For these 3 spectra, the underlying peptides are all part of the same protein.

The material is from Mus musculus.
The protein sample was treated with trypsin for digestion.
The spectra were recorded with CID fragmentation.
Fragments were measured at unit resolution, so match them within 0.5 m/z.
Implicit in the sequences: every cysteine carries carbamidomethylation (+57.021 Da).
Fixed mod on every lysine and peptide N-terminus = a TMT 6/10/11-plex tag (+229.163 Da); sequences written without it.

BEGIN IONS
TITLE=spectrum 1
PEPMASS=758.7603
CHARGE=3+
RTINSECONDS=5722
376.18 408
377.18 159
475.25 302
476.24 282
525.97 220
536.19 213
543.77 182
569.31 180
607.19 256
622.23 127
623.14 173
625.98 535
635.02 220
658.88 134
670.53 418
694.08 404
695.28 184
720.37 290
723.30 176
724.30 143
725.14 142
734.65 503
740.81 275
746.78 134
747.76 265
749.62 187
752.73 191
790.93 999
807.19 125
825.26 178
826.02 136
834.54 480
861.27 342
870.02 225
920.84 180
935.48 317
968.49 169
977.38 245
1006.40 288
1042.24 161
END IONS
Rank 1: ETVHSVSVSLAQLSATIFR - 99%
Peaks accounted for: 536.19 y4+, 569.31 b9-H2O++, 607.19 y5+, 625.98 b10-H2O++, 635.02 b10++, 670.53 b11++, 694.08 y6+, 734.65 b12++, 746.78 y14++, 752.73 p-H2O+++, 790.93 b13++, 807.19 y7+, 834.54 b14++, 870.02 b15++, 920.84 b16++, 935.48 y8+, 977.38 b17++, 1006.40 y9+

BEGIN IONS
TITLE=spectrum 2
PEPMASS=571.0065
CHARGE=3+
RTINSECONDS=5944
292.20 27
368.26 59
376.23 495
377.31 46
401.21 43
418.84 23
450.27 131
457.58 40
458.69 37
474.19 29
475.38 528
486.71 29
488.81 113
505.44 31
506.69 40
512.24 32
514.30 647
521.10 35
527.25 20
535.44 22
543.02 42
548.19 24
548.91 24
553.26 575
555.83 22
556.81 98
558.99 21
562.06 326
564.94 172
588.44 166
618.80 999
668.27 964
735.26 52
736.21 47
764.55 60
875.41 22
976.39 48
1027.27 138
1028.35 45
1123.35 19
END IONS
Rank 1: VLCCLTFLVK - 99%
Peaks accounted for: 368.26 y4++, 376.23 y1+, 377.31 y1+ 13C, 418.84 y5++, 475.38 y2+ or y6++, 488.81 b6++, 553.26 b7-H2O++, 562.06 b7++, 564.94 p-H2O+++, 588.44 y3+, 618.80 b8++, 668.27 b9++, 735.26 y4+, 875.41 b5+, 976.39 b6+

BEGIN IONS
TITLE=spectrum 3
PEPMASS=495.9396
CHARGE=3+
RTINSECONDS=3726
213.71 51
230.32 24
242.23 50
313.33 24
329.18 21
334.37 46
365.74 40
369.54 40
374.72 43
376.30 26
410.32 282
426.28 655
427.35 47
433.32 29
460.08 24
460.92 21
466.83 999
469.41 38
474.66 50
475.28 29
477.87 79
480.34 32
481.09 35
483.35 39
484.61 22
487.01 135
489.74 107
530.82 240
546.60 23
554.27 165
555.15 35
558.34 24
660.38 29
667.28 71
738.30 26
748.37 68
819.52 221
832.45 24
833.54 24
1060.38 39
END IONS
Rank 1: TCGSLALQPPGR - 99%
Peaks accounted for: 213.71 y4++, 329.18 y3+, 334.37 y6++, 410.32 b6++, 426.28 y4+ or y8++, 466.83 b7++, 530.82 b8++, 554.27 y5+, 555.15 y5+ 13C, 667.28 y6+, 738.30 y7+, 748.37 b5+, 819.52 b6+, 1060.38 b8+

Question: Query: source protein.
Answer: Importin-4 (Ipo4, Q8VI75).

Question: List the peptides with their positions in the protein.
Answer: ETVHSVSVSLAQLSATIFR (91-109), VLCCLTFLVK (267-276), TCGSLALQPPGR (783-794).

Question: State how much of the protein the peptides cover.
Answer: 41 of 1082 residues (4%).